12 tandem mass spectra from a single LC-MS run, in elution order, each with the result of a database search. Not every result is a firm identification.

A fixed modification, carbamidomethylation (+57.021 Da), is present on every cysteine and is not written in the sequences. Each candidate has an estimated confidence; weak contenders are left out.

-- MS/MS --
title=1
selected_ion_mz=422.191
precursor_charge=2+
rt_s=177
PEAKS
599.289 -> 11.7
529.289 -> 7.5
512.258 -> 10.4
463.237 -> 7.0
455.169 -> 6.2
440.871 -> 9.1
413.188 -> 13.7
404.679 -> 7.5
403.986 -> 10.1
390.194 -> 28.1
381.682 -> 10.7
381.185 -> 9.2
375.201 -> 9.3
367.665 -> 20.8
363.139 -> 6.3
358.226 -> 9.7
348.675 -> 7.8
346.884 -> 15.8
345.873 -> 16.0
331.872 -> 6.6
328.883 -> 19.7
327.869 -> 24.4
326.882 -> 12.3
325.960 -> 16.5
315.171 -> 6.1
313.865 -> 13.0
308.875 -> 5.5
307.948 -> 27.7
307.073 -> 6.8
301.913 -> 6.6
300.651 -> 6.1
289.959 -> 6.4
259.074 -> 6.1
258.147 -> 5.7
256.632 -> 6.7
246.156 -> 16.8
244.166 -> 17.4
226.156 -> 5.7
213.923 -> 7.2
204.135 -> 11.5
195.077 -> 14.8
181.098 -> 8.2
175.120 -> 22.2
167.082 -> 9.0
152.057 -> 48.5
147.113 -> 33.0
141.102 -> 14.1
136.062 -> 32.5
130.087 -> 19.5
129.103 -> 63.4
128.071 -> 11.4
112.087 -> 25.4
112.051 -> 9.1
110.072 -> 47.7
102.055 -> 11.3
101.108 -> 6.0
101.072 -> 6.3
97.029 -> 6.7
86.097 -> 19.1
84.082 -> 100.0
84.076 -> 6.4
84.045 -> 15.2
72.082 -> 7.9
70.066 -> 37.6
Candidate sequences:
#1 M(+15.99)PSHEAR: 99%
Monoisotopic mass: 842.3705 Da
Explained intensity: 27%
Bonds covered: 6 of 6
Neutral mass: 842.367 Da
Peak identities:
- 70.066: imm. P
- 84.045: imm. E-18
- 102.055: imm. E
- 110.072: imm. H
- 112.087: imm. R-17
- 175.120: y1
- 181.098: b2-64
- 246.156: y2
- 256.632: y4^2
- 348.675: y6^2
- 375.201: y3
- 390.194: parent-64^2
- 413.188: parent-18^2
- 512.258: y4
- 599.289: y5

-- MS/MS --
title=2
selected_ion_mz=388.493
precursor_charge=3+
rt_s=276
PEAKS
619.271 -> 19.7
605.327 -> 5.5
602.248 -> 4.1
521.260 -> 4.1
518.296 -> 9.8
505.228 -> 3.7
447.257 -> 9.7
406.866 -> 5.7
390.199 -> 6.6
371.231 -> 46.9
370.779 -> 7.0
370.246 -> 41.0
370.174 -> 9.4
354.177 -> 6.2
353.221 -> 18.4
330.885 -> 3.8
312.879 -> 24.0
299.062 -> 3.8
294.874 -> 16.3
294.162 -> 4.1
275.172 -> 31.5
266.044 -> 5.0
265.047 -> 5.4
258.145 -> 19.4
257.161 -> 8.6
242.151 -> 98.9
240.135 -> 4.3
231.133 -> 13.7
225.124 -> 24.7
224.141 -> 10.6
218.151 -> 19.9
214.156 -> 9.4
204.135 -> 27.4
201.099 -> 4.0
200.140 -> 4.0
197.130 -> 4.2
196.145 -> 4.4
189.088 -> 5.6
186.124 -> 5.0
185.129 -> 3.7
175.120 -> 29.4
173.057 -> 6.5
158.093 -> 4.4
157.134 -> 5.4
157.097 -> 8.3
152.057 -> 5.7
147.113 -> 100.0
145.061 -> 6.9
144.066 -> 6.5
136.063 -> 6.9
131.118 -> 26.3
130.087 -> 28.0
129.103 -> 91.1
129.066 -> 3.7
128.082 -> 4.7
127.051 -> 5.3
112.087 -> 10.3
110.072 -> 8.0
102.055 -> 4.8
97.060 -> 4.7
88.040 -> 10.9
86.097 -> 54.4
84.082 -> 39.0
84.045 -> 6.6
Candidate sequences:
#1 DTCEHSSEAK: 90%
Monoisotopic mass: 1162.4561 Da
Explained intensity: 31%
Bonds covered: 3 of 9
Neutral mass: 1162.457 Da
Peak identities:
- 84.045: imm. E-18
- 84.082: imm. K-17
- 88.040: a1
- 102.055: imm. E
- 110.072: imm. H
- 129.103: y1-18
- 130.087: y1-17
- 147.113: y1
- 189.088: a2
- 200.140: y2-18
- 218.151: y2
- 521.260: y5

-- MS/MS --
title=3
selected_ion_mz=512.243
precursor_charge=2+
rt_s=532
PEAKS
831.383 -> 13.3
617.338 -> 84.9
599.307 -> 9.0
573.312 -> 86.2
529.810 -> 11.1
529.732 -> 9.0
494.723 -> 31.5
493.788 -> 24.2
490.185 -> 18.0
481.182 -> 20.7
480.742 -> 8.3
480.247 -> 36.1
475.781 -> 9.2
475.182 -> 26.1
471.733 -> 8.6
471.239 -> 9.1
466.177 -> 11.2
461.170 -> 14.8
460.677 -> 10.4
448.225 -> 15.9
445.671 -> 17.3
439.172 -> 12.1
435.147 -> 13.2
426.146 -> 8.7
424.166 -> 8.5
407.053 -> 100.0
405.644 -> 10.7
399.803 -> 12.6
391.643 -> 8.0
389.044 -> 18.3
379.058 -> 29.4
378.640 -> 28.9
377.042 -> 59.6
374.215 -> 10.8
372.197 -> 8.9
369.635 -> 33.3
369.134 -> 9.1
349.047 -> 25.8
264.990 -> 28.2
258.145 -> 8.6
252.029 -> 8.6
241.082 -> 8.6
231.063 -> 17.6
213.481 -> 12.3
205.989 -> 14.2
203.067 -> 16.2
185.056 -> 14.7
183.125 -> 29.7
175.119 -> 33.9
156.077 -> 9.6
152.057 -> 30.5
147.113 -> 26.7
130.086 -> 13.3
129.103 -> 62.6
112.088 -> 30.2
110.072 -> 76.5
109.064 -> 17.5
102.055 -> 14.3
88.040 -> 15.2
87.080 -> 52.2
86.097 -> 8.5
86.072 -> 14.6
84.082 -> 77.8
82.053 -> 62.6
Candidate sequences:
#1 KDGENVSM(+15.99)K: 90%
Monoisotopic mass: 1022.4703 Da
Explained intensity: 16%
Bonds covered: 2 of 8
Neutral mass: 1022.471 Da
Peak identities:
- 84.082: imm. K-17
- 88.040: imm. D
- 102.055: imm. E
- 129.103: y1-18
- 130.086: y1-17
- 147.113: y1
- 480.247: y4
- 831.383: y8-64

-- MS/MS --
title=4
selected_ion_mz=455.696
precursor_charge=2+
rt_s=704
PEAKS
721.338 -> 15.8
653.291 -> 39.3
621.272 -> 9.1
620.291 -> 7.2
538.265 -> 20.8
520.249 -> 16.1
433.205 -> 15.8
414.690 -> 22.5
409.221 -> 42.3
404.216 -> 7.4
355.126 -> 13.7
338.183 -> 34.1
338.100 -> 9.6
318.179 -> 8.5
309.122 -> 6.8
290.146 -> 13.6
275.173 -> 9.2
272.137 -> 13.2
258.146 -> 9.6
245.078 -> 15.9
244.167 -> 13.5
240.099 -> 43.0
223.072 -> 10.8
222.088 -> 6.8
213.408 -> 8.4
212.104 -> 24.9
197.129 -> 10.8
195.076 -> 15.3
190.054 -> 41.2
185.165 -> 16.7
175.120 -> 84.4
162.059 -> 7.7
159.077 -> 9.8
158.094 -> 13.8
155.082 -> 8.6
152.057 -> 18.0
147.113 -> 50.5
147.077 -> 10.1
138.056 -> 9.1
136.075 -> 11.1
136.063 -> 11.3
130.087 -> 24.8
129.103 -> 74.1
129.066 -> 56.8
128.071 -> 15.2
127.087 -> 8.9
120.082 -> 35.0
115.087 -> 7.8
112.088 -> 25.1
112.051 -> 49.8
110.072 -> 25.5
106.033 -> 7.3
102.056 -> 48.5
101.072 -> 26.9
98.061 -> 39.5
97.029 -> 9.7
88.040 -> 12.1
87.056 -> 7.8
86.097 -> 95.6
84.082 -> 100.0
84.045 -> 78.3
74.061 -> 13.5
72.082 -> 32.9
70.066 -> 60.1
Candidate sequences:
#1 EQDEAYR: 90%
Monoisotopic mass: 909.3828 Da
Explained intensity: 32%
Bonds covered: 5 of 6
Neutral mass: 909.377 Da
Peak identities:
- 84.045: imm. E-18
- 88.040: imm. D
- 101.072: imm. Q
- 102.056: a1
- 112.088: imm. R-17
- 136.075: imm. Y
- 158.094: y1-17
- 175.120: y1
- 240.099: b2-18
- 338.183: y2
- 355.126: b3-18
- 409.221: y3
- 520.249: y4-18
- 538.265: y4
- 653.291: y5

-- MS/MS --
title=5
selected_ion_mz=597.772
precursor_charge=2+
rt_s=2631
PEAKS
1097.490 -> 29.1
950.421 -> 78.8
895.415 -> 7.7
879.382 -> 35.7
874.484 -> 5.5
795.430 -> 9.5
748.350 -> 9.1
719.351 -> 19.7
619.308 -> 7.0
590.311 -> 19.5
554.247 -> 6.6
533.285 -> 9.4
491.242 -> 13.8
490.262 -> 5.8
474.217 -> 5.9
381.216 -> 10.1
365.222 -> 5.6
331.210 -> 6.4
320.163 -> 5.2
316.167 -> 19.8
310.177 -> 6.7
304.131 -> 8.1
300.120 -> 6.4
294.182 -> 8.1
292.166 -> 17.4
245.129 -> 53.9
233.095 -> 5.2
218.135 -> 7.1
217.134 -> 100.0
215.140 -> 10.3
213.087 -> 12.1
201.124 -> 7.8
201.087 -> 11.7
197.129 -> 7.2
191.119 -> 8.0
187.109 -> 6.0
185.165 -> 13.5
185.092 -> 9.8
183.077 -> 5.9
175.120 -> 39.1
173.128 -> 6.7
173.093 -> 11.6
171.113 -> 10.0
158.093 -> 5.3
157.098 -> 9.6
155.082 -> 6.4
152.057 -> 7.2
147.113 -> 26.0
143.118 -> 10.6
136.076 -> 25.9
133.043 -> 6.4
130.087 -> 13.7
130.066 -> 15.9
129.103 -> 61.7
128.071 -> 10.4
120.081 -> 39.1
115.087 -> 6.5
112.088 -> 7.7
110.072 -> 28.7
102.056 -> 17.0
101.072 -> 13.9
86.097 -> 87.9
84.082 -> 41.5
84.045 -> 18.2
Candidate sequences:
#1 SPDFEEVTDR: 90%
Monoisotopic mass: 1193.5200 Da
Explained intensity: 16%
Bonds covered: 7 of 9
Neutral mass: 1193.529 Da
Peak identities:
- 84.045: imm. E-18
- 102.056: imm. E
- 112.088: imm. R-17
- 120.081: imm. F
- 157.098: a2
- 158.093: y1-17
- 175.120: y1
- 185.092: b2
- 300.120: b3
- 490.262: y4
- 554.247: y9^2
- 619.308: y5
- 748.350: y6
- 895.415: y7
Further peaks fit a co-eluting peptide: PFACEVCGVR (2+, m/z 597.77): b2 245.129, b3 316.167, y3 331.210, y4 491.242, y5 590.311, y6 719.351, y7 879.382, y8 950.421, y9 1097.490

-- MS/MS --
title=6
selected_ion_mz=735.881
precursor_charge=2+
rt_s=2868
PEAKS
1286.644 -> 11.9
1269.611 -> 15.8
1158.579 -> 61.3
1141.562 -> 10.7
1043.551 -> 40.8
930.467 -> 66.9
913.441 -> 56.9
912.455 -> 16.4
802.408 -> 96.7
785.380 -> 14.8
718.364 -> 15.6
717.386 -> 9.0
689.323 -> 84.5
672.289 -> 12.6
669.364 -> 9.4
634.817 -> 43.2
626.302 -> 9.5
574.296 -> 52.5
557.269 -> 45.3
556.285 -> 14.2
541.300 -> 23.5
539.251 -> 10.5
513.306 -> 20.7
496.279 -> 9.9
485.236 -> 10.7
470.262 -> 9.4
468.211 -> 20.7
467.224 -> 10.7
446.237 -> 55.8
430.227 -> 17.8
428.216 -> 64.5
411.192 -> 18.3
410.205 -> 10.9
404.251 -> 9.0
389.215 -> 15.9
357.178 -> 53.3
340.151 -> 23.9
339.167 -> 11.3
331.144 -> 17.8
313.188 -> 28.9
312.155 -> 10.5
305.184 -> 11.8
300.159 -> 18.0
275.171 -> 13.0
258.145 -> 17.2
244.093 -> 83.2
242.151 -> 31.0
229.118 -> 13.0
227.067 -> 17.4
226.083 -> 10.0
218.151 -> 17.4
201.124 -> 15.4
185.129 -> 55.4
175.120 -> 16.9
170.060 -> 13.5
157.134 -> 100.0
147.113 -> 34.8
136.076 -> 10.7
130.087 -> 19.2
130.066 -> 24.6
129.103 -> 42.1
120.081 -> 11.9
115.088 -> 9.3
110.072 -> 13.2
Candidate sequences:
#1 ALQDLQLDQGNQK: 99%
Monoisotopic mass: 1469.7474 Da
Explained intensity: 78%
Bonds covered: 11 of 12
Neutral mass: 1469.747 Da
Peak identities:
- 129.103: y1-18
- 130.087: y1-17
- 147.113: y1
- 157.134: a2
- 185.129: b2
- 201.124: DL-28 internal
- 229.118: DL internal
- 242.151: LQ internal
- 244.093: QD internal
- 258.145: y2-17
- 275.171: y2
- 313.188: b3
- 357.178: LQD internal
- 389.215: y3
- 410.205: b4-18
- 411.192: b4-17
- 428.216: b4
- 446.237: y4
- 470.262: LQDL internal
- 485.236: QDLQ internal
- 513.306: a5
- 541.300: b5
- 557.269: y5-17
- 574.296: y5
- 634.817: y11-18^2
- 669.364: b6
- 689.323: y6
- 785.380: y7-17
- 802.408: y7
- 912.455: y8-18
- 913.441: y8-17
- 930.467: y8
- 1043.551: y9
- 1141.562: y10-17
- 1158.579: y10
- 1269.611: y11-17
- 1286.644: y11

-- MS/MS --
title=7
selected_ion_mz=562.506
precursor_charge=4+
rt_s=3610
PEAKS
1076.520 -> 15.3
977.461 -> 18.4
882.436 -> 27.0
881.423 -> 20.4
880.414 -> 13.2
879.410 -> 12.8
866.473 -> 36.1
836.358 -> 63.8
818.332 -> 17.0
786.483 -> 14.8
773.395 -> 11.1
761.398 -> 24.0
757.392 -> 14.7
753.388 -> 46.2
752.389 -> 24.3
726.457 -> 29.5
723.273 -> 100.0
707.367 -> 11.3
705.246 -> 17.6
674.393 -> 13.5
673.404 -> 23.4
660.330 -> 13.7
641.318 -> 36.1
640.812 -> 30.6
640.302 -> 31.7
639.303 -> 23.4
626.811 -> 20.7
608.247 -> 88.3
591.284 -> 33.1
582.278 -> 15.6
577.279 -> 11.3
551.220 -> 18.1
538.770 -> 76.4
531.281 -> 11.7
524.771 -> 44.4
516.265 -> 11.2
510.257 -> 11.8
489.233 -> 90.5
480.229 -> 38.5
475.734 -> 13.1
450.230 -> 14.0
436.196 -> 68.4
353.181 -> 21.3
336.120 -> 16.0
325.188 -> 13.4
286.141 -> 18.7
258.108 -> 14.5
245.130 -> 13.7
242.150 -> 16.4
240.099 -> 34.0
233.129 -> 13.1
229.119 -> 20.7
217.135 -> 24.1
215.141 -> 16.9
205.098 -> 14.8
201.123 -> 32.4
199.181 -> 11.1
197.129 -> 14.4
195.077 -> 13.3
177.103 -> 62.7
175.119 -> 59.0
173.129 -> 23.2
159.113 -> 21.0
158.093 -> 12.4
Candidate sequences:
#1 GFPYGHLHASNVMLDGDTCR: 90%
Monoisotopic mass: 2245.9997 Da
Explained intensity: 36%
Bonds covered: 9 of 19
Neutral mass: 2245.995 Da
Peak identities:
- 158.093: y1-17
- 175.119: y1
- 177.103: a2
- 205.098: b2
- 286.141: LDG internal
- 436.196: y3
- 551.220: y4
- 582.278: b11-18^2
- 591.284: b11^2
- 608.247: y5
- 640.812: b12^2
- 641.318: b12^2 isotope
- 723.273: y6
- 836.358: y7

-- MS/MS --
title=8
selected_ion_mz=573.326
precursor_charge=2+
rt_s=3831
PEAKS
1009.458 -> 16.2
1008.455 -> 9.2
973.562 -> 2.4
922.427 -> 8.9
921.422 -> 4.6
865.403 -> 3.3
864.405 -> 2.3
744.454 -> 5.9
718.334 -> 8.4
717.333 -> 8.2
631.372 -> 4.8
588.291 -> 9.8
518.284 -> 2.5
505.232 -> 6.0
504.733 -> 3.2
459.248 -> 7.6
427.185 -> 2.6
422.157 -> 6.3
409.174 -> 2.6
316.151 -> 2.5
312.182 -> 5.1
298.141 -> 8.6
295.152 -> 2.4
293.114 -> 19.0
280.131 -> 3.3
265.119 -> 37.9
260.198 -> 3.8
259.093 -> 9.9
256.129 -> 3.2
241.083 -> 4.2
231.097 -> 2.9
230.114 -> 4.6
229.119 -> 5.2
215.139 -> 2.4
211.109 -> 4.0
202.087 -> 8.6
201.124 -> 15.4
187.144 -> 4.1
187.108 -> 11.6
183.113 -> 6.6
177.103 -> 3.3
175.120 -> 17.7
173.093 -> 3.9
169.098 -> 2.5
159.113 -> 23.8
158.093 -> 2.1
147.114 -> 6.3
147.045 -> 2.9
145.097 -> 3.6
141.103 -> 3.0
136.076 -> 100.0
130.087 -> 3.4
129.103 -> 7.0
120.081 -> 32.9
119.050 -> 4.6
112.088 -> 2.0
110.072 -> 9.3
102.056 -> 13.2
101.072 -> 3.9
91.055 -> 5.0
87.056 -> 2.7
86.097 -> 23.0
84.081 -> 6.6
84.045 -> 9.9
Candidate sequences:
#1 ATTQILEELK: 90%
Monoisotopic mass: 1144.6340 Da
Explained intensity: 18%
Bonds covered: 6 of 9
Neutral mass: 1144.637 Da
Peak identities:
- 84.045: imm. E-18
- 84.081: imm. K-17
- 86.097: imm. L/I
- 101.072: imm. Q
- 102.056: imm. E
- 129.103: y1-18
- 130.087: y1-17
- 145.097: a2
- 147.114: y1
- 173.093: b2
- 256.129: b3-18
- 260.198: y2
- 518.284: y4
- 631.372: y5
- 744.454: y6
- 973.562: y8
Further peaks fit a co-eluting peptide: YEEVSVSGFEEFHR (3+, m/z 572.26): y1 175.120, b2 293.114, y2 312.182, b3 422.157, y3 459.248, y4 588.291, y5 717.333, y6 864.405, y7 921.422, y8 1008.455

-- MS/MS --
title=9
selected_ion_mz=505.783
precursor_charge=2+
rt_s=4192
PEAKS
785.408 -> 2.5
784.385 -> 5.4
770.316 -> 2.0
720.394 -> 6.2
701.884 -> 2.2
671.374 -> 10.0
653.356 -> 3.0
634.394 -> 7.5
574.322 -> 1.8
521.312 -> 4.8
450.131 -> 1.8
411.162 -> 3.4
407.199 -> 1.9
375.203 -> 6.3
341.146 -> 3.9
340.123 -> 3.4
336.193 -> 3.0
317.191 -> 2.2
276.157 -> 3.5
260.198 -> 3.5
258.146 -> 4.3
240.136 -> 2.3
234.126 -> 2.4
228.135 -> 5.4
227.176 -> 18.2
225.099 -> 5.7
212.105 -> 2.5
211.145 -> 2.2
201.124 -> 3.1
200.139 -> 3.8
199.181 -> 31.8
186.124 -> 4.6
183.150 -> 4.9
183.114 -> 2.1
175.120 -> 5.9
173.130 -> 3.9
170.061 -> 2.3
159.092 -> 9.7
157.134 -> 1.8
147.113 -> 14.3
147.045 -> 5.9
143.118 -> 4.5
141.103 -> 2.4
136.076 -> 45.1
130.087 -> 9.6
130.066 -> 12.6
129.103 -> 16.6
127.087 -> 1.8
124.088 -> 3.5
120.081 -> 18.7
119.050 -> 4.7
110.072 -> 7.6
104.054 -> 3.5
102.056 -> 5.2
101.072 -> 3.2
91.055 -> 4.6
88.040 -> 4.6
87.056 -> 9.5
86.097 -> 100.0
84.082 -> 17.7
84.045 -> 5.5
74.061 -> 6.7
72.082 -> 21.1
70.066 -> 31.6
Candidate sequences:
#1 LLFTM(+15.99)LEK: 90%
Monoisotopic mass: 1009.5518 Da
Explained intensity: 48%
Bonds covered: 3 of 7
Neutral mass: 1009.551 Da
Peak identities:
- 74.061: imm. T
- 84.045: imm. E-18
- 84.082: imm. K-17
- 86.097: imm. L/I
- 102.056: imm. E
- 104.054: imm. M
- 120.081: imm. F
- 129.103: y1-18
- 130.087: y1-17
- 147.113: y1
- 199.181: a2
- 227.176: b2
- 258.146: y2-18
- 276.157: y2
- 720.394: y6-64
- 784.385: y6

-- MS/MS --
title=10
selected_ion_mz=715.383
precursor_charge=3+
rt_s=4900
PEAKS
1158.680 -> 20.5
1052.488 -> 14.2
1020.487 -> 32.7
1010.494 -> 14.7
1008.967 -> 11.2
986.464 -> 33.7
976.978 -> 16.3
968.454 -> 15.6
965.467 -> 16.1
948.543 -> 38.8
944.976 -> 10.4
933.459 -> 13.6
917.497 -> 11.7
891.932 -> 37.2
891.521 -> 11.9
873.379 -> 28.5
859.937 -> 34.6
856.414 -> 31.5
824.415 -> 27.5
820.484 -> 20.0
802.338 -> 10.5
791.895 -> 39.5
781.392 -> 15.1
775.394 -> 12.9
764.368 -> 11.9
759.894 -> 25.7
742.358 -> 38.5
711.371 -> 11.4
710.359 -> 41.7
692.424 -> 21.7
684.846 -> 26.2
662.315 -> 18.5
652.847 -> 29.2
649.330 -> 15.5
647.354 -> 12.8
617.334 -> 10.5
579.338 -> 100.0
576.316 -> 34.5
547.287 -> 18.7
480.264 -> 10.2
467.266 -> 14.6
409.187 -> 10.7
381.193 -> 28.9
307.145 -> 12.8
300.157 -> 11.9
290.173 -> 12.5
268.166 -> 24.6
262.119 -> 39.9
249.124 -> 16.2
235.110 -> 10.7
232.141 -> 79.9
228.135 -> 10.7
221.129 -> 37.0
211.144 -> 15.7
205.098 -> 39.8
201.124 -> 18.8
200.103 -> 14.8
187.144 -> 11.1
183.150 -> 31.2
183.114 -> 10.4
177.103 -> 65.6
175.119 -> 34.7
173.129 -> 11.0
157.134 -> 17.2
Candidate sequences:
#1 APTCSLDGALPLGAQIPAVHR: 90%
Monoisotopic mass: 2143.1208 Da
Explained intensity: 25%
Bonds covered: 9 of 20
Neutral mass: 2143.127 Da
Peak identities:
- 175.119: y1
- 268.166: PLG internal
- 290.173: y5^2
- 467.266: PLGAQ internal
- 579.338: y5
- 692.424: y6
- 802.338: b8
- 820.484: y7
- 873.379: b9
- 891.521: y8
- 948.543: y9
- 968.454: b10-18
- 986.464: b10
- 1158.680: y11

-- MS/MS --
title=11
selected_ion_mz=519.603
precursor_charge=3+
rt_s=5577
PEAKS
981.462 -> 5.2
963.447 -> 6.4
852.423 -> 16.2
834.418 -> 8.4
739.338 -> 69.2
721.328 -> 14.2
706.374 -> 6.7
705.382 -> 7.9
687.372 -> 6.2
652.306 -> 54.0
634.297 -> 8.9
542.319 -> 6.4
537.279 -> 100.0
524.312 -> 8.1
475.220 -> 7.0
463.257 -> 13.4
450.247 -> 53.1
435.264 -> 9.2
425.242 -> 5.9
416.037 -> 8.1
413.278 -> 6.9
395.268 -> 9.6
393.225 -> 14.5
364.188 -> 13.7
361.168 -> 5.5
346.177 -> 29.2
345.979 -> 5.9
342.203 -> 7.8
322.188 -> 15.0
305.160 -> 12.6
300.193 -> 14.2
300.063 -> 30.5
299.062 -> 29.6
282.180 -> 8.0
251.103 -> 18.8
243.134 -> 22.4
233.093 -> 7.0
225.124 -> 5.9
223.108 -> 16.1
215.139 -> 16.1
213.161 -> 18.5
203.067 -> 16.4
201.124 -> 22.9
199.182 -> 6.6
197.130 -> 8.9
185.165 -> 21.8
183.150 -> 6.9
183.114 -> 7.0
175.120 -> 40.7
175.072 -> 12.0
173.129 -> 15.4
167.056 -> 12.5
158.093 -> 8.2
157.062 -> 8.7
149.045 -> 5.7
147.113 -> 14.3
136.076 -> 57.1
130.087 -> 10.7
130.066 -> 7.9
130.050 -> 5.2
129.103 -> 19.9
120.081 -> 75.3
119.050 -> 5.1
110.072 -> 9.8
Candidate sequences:
#1 YSLVLELSDSGAFR: 99%
Monoisotopic mass: 1555.7882 Da
Explained intensity: 79%
Bonds covered: 12 of 13
Neutral mass: 1555.787 Da
Peak identities:
- 120.081: imm. F
- 136.076: imm. Y
- 158.093: y1-17
- 173.129: SL-28 internal
- 175.072: SD-28 internal
- 175.120: y1
- 183.114: SL-18 internal
- 185.165: LV-28 internal
- 201.124: SL internal
- 203.067: SD internal
- 213.161: LV internal
- 215.139: LE-28 internal
- 223.108: a2
- 225.124: LE-18 internal
- 233.093: b2-18
- 243.134: LE internal
- 251.103: b2
- 282.180: SLV-18 internal
- 300.193: SLV internal
- 305.160: y2-17
- 322.188: y2
- 342.203: VLE internal
- 346.177: b3-18
- 361.168: y7-18^2
- 364.188: b3
- 393.225: y3
- 413.278: SLVL internal
- 435.264: a4
- 450.247: y4
- 463.257: b4
- 537.279: y5
- 634.297: y6-18
- 652.306: y6
- 687.372: b6-18
- 705.382: b6
- 721.328: y7-18
- 739.338: y7
- 834.418: y8-18
- 852.423: y8
- 963.447: y9-18
- 981.462: y9

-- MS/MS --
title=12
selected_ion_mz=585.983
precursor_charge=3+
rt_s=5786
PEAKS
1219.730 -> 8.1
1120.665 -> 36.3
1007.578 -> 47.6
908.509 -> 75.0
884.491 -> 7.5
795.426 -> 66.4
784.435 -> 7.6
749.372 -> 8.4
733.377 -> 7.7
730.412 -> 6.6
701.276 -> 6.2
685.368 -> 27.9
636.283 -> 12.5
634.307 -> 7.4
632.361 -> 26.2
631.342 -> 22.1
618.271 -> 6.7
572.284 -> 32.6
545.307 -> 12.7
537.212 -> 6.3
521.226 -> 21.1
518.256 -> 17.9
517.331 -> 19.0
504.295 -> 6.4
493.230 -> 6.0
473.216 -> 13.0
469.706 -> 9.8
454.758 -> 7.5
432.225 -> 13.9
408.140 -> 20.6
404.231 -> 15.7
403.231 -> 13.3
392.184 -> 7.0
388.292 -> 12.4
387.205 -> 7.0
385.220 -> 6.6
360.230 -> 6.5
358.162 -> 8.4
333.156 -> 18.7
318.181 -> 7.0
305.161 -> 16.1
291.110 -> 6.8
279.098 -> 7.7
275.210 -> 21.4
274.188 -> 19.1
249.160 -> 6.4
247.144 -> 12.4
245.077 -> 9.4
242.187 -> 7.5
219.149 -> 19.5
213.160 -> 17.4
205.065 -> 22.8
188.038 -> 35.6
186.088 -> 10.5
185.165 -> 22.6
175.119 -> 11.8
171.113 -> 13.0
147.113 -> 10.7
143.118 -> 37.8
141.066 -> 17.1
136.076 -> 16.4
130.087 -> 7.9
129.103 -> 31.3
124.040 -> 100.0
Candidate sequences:
#1 GM(+15.99)GGAFVLVLYDEIKK: 50%
#2 GM(+15.99)GGAFVLVLYDELKK: 50%
The I/L forms fit the peaks equally well.
Neutral mass: 1754.927 Da
Peak identities (best match):
- 129.103: y1-18
- 130.087: y1-17
- 136.076: imm. Y
- 141.066: b2-64
- 147.113: y1
- 186.088: GGA internal
- 205.065: b2
- 275.210: y2
- 318.181: AFV internal
- 333.156: GGAF internal
- 358.162: DEI internal
- 360.230: FVL internal
- 388.292: y3
- 392.184: LYD internal
- 408.140: YDE internal
- 454.758: y7^2
- 473.216: b6-64
- 504.295: y8^2
- 517.331: y4
- 521.226: LYDE internal
- 537.212: b6
- 572.284: b7-64
- 618.271: b7-18
- 632.361: y5
- 636.283: b7
- 685.368: b8-64
- 749.372: b8
- 784.435: b9-64
- 795.426: y6
- 908.509: y7
- 1007.578: y8
- 1120.665: y9
- 1219.730: y10

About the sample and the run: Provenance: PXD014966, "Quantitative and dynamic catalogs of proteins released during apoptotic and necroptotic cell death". The sample analysed here came from Homo sapiens. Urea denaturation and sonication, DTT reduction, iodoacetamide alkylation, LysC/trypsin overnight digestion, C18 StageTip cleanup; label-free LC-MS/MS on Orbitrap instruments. The sample: time: 3 h; method: label-free. Proteins were subjected to digestion with trypsin. Fragmentation by HCD.